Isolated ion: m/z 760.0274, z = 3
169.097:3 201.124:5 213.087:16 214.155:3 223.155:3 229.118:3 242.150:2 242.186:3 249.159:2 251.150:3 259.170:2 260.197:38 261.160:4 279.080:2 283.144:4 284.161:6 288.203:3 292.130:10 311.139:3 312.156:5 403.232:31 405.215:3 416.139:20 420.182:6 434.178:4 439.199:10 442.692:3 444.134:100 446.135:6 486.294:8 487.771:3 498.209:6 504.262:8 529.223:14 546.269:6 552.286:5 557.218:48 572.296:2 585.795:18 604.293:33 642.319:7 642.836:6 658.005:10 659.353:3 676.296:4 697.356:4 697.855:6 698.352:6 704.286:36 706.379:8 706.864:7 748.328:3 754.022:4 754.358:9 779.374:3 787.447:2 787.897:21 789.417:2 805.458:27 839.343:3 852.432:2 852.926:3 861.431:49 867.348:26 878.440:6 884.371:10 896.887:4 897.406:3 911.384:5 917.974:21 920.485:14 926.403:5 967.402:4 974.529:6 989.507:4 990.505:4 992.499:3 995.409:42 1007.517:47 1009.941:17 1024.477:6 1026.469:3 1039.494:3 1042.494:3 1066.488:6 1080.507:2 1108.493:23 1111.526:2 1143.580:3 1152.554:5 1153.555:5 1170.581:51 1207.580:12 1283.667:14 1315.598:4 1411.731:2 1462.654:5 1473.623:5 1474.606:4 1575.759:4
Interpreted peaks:
mz,ion
260.197,y2 +LK
486.294,y4 +PE
805.458,y6 +YR
403.232,y6^2+
920.485,y7 +D
1007.517,y8 +S
504.262,y8^2+
1170.581,y9 +Y
585.795,y9^2+
1283.667,y10 +I
1411.731,y11 +Q
787.897,y12^2+ +Y
861.431,y13^2+ +F
917.974,y14^2+ +I
658.005,y15^3+ +H
444.134,b3 +C(pyrocam)YH
557.218,b4 +I
704.286,b5 +F
867.348,b6 +Y
434.178,b6^2+
995.409,b7 +Q
498.209,b7^2+
1108.493,b8 +I
1473.623,b11 +YSD
896.887,b13^2+ +YR
1009.941,b15^2+ +PE
1066.488,b16^2+ +L
242.186,y2-H2O
787.447,y6-H2O
989.507,y8-H2O
1153.555,y9-NH3
697.356,y11-H2O^2+
697.855,y11-NH3^2+
852.432,y13-H2O^2+
852.926,y13-NH3^2+
279.080,a2
416.139,a3
529.223,a4
676.296,a5
754.022,precursor-H2O^3+
754.358,precursor-NH3^3+
214.155,QI-CO internal
223.155,HI-CO internal
242.150,QI internal
251.150,HI internal
261.160,IF internal
283.144,FY-CO internal
292.130,YQ internal
311.139,FY internal
405.215,YQI internal
439.199,FYQ internal
546.269,YRPE internal
552.286,IFYQ internal
698.352,y11-NH3^2+ iso1
990.505,y8-H2O iso1
Peptide: C(pyrocam)YHIFYQIYSDYRPELK [0.70]
Neutral mass: 2277.060 Da

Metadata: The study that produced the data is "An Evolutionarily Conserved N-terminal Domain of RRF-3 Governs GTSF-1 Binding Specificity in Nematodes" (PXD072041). Organisms in this study: Caenorhabditis briggsae and Pristionchus pacificus. Protease for the digest: trypsin. Instrument: Q Exactive Plus (fragmentation by HCD).